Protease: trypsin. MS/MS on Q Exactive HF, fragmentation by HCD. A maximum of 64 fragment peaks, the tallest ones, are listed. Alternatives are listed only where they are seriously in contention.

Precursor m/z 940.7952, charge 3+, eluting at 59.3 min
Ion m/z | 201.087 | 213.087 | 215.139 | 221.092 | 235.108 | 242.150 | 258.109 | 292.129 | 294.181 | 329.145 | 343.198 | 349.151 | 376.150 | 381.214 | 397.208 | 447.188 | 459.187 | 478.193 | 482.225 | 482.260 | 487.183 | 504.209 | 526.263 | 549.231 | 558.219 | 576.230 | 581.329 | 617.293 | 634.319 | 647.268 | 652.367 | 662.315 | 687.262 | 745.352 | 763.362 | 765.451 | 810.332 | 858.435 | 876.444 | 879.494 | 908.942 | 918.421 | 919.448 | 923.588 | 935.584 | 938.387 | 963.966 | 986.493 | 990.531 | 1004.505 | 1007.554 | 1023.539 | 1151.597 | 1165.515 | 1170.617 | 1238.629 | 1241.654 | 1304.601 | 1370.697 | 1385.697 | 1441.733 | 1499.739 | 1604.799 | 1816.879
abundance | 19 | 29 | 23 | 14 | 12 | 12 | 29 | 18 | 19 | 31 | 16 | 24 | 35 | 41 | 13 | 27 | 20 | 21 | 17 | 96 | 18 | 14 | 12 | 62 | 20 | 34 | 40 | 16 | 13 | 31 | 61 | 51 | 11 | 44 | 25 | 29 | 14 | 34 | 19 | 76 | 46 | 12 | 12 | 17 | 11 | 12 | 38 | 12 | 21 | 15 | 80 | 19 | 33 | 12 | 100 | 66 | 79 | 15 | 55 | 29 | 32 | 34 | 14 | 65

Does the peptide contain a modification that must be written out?
No, none to report.

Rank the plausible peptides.
  GYQEAITLQPDYAEAYQNLAVTSFK (99%)

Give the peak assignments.
y2+ 294.181, y3+ 381.214, y4+ 482.260, y5+ 581.329, y6+ 652.367, y7+ 765.451, y8+ 879.494, y9+ 1007.554, y10+ 1170.617, y11+ 1241.654, y12+ 1370.697, y13+ 1441.733, y14+ 1604.799, y16+ 1816.879, y16++ 908.942, b2+ 221.092, b3+ 349.151, b4+ 478.193, b5+ 549.231, b6+ 662.315, b7+ 763.362, b8+ 876.444, b9+ 1004.505, y9-NH3+ 990.531, y17-H2O++ 963.966, b7-H2O+ 745.352, b8-H2O+ 858.435, b9-H2O+ 986.493, a6+ 634.319, int(EA) 201.087, int(PD) 213.087, int(IT) 215.139, int(YA) 235.108, int(LQ) 242.150, int(QE) 258.109, int(YQ) 292.129, int(QEA) 329.145, int(TLQ) 343.198, int(PDY) 376.150, int(PDYA) 447.188, int(QPDY) 504.209, int(PDYAE) 576.230, int(PDYAEA) 647.268

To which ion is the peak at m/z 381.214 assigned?
m/z 381.214 is labelled y3+, which refers to the last 3 residues (SFK), charge 1+.

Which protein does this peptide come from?
Slr0626 protein (slr0626, Q55870), residues 335 to 359.

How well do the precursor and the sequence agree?
theoretical_mz=940.7957; error=-0.6 ppm.